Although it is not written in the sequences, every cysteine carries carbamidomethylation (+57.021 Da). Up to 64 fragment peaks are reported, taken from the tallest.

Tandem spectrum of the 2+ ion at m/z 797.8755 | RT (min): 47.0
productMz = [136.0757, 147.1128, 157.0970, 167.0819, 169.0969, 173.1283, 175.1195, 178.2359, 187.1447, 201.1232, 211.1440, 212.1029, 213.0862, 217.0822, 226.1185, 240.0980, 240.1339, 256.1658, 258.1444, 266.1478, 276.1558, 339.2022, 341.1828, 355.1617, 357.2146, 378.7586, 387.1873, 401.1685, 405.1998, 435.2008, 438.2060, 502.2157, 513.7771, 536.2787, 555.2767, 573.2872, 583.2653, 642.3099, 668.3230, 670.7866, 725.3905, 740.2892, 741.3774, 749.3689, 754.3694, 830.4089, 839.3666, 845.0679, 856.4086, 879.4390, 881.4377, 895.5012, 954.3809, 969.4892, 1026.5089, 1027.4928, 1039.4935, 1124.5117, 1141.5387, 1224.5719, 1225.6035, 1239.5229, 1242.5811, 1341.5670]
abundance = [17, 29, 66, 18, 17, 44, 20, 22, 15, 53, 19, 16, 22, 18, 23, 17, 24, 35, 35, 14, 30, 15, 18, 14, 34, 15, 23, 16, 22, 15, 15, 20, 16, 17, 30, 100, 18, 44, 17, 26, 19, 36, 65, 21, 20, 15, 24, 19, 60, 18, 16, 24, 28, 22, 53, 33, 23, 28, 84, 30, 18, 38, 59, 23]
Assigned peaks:
ion	m/z
y1	147.11
b2	157.10
int(PA)	169.10
int(VT-CO)	173.13
int(VT)	201.12
b3	256.17
y2-H2O	258.14
y2	276.16
b4-H2O	339.20
b4	357.21
y3-H2O	387.19
y3	405.20
y5-H2O	555.28
y5	573.29
y6-H3PO4	642.31
y6	740.29
y7-H3PO4	741.38
y7	839.37
y8-H3PO4	856.41
y8	954.38
y9-H3PO4	969.49
y10-H3PO4	1026.51
Matches:
1. GVVTNGLDVS[+79.9663]PAEEK: firm, 99%
Chemical formula: C64H108N17O28P | Monoisotopic mass: 1593.7287 Da | From protein: Neurofilament medium polypeptide (Nefm, P08553) | Location: 760-774 | Taxon: Mus musculus | Measured neutral mass: 1593.736 Da

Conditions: Taxonomy: Mus musculus. Conditions of this sample: strain: C57; material: sensorimotor cortex homogenate; treatment: monomeric alpha-synuclein (control); time: 3 months post-injection; extract: phosphopeptide enrichment (PolyMAC). Enzyme: trypsin. Setup: Orbitrap Fusion Lumos, HCD.